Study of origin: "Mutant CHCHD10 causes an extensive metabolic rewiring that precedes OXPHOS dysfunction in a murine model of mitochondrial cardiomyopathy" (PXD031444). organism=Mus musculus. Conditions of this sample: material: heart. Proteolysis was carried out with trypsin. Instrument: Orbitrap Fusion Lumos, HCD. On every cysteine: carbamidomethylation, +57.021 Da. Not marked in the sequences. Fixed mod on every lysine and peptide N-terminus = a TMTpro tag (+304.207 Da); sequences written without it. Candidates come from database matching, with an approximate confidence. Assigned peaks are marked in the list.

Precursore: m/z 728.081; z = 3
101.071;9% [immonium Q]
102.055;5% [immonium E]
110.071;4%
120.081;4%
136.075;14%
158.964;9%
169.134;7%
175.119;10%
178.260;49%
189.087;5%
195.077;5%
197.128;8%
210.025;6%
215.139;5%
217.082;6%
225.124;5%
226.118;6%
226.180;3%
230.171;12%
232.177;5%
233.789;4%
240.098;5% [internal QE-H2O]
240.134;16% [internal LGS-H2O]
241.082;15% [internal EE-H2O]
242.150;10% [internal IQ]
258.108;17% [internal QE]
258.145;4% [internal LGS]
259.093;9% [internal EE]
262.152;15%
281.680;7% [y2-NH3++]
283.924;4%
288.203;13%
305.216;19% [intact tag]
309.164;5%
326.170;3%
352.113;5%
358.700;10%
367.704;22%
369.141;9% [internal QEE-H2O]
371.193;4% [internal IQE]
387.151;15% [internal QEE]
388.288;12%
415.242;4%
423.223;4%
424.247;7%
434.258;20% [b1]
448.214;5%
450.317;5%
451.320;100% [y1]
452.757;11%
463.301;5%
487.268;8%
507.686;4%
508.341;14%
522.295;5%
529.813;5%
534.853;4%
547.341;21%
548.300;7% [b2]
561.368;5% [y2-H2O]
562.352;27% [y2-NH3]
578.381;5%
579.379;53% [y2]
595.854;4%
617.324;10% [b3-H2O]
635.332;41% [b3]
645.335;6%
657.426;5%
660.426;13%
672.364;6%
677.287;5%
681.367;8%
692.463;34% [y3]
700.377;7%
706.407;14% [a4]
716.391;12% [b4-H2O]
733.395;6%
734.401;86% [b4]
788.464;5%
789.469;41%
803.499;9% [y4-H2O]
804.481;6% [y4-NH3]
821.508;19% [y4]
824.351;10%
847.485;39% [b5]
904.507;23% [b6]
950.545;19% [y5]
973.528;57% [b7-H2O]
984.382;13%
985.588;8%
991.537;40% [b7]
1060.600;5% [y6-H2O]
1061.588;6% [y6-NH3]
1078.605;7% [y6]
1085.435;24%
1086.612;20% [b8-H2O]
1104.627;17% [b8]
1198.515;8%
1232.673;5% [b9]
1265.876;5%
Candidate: ENSVLGSIQEELQK (prob. 99%)
Mods: only the fixed ones | Chemical formula: C82[13C]14H162N20[15N]4O32 | Theoretical neutral mass: 2181.2138 Da | Order taken from the database: none
Likely also present: ELIEPVLTCFNDADSR, 3+, precursor 728.37. Ions: 175.119 y1 | 262.152 y2 | 448.214 y4 | 547.341 b2 | 660.426 b3 | 677.287 y6 | 789.469 b4 | 824.351 y7 | 984.382 y8 | 985.588 b6 | 1085.435 y9 | 1198.515 y10